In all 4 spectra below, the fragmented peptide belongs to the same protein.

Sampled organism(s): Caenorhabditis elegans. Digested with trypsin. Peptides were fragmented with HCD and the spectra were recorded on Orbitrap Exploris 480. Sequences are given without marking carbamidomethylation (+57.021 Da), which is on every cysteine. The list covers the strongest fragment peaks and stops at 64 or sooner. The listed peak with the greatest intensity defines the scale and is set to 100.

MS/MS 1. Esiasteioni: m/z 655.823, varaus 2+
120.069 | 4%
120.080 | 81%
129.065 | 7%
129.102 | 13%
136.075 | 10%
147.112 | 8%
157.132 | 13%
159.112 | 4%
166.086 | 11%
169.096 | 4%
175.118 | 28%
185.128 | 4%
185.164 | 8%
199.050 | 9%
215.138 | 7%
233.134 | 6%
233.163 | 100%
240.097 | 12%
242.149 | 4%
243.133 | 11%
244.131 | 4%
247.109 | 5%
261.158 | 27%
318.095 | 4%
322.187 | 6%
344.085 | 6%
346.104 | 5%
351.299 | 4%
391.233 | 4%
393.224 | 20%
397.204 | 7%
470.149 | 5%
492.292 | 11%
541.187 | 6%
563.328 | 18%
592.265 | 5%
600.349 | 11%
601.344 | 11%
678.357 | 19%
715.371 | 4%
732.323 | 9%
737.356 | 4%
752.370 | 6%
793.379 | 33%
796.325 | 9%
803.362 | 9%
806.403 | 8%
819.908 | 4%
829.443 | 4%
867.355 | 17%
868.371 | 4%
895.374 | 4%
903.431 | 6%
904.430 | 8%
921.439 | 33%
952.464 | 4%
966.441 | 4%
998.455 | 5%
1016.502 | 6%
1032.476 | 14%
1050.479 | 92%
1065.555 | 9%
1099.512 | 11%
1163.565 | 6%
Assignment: FIEQDDAVAFR
Certainty: 99%
Peaks accounted for: 175.12 [y1] | 322.19 [y2] | 393.22 [y3] | 492.29 [y4] | 563.33 [y5] | 678.36 [y6] | 793.38 [y7] | 921.44 [y8] | 1050.48 [y9] | 1163.57 [y10] | 261.16 [b2] | 903.43 [y8-H2O] | 1032.48 [y9-H2O] | 233.16 [a2] | 215.14 [IE-CO internal] | 242.15 [AVA internal] | 243.13 [IE internal] | 120.08 [Imm-F]

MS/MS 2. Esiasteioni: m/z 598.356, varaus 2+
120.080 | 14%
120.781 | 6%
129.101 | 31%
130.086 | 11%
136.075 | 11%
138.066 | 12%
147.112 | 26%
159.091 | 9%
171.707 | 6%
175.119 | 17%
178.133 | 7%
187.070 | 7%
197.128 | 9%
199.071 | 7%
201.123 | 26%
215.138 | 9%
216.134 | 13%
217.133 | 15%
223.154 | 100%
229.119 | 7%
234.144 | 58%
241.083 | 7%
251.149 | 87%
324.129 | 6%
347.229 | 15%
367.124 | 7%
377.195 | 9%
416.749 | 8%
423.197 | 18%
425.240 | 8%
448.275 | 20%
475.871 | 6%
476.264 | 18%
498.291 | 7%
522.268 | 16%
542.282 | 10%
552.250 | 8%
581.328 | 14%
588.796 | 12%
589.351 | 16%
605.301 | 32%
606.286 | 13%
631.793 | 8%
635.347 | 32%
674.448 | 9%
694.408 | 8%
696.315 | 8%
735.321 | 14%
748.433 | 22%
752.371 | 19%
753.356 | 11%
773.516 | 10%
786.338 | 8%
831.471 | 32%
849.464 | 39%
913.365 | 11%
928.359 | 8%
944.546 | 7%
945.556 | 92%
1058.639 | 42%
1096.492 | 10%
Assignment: HLGDVLLTISK
Certainty: 99%
Peaks accounted for: 147.11 [y1] | 234.14 [y2] | 347.23 [y3] | 448.28 [y4] | 674.45 [y6] | 773.52 [y7] | 945.56 [y9] | 1058.64 [y10] | 251.15 [b2] | 423.20 [b4] | 522.27 [b5] | 635.35 [b6] | 748.43 [b7] | 425.24 [b8²⁺] | 129.10 [y1-H2O] | 130.09 [y1-NH3] | 216.13 [y2-H2O] | 831.47 [b8-H2O] | 944.55 [b9-H2O] | 223.15 [a2] | 589.35 [parent-H2O²⁺] | 197.13 [LT-H2O internal] | 201.12 [IS internal] | 215.14 [LT internal]

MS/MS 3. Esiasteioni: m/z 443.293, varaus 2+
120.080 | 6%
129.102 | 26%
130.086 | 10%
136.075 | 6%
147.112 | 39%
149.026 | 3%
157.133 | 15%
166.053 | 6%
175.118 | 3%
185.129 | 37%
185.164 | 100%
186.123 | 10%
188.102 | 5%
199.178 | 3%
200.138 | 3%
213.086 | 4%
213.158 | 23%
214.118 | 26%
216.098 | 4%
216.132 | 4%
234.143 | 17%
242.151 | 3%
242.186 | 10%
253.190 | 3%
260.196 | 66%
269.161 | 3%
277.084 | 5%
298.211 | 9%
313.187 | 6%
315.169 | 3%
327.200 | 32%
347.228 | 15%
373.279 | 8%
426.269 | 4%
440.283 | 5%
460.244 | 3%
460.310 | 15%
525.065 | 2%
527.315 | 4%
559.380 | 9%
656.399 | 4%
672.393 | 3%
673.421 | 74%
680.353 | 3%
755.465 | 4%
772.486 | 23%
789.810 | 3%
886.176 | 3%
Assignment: LVNVLLSK
Certainty: 99%
Peaks accounted for: 147.11 [y1] | 234.14 [y2] | 347.23 [y3] | 460.31 [y4] | 559.38 [y5] | 673.42 [y6] | 772.49 [y7] | 213.16 [b2] | 327.20 [b3] | 426.27 [b4] | 129.10 [y1-H2O] | 130.09 [y1-NH3] | 216.13 [y2-H2O] | 656.40 [y6-NH3] | 755.47 [y7-NH3] | 185.16 [a2] | 186.12 [VN-CO internal] | 214.12 [VN internal] | 313.19 [VNV internal] | 440.28 [NVLL internal]

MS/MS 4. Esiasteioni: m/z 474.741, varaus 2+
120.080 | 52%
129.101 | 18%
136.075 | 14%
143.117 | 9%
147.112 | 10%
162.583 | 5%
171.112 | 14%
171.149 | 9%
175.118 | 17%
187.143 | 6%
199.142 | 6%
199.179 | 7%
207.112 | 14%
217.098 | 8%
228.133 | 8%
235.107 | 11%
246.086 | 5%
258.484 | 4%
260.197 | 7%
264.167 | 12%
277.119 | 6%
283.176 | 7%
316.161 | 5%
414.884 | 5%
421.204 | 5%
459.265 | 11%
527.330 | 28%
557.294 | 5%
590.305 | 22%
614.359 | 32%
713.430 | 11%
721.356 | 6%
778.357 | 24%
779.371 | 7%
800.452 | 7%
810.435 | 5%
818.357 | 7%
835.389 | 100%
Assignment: IGGMMNLGR
Certainty: 99%
Peaks accounted for: 175.12 [y1] | 459.27 [y4] | 590.31 [y5] | 835.39 [y8] | 171.11 [b2] | 228.13 [b3] | 818.36 [y8-NH3] | 143.12 [a2]

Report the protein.
TPR_REGION domain-containing protein (ttc-37, Q9BKR2).

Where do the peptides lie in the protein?
LVNVLLSK (371-378), HLGDVLLTISK (661-671), IGGMMNLGR (967-975), FIEQDDAVAFR (995-1005).

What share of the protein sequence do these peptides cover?
Coverage: 39 of 1114 residues, 4%.